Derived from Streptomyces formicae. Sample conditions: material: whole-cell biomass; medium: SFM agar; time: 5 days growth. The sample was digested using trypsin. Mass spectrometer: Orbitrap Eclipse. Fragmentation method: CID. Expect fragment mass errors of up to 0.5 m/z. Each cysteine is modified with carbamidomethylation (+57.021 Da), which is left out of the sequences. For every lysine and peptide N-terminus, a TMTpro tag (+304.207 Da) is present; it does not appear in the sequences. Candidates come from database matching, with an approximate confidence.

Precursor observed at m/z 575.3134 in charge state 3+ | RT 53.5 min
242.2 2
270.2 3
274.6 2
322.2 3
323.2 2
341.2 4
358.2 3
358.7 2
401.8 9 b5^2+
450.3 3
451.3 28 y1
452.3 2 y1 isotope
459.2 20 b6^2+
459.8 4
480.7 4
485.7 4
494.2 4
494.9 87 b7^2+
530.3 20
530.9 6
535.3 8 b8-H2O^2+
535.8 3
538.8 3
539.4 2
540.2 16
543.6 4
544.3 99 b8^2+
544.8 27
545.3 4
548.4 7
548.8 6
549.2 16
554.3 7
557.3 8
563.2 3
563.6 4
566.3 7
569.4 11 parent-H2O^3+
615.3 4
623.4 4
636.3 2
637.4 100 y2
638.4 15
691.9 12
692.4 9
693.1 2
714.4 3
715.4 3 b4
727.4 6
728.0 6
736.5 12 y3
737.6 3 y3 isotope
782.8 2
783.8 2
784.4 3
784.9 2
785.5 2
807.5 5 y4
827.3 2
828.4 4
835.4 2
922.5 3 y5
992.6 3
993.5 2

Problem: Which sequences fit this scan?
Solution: GSEHSDAVWK, 99%

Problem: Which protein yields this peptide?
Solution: Uncharacterized protein (KY5_4299c, A0A291QCU4), residues 91 to 100.

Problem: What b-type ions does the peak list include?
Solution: b4, b5, b6, b7 and b8.

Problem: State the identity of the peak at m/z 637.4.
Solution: The peak at m/z 637.4 is assigned to y2, which represents the last 2 residues (WK), charge 1+.

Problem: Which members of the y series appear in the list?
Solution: y1, y2, y3, y4 and y5.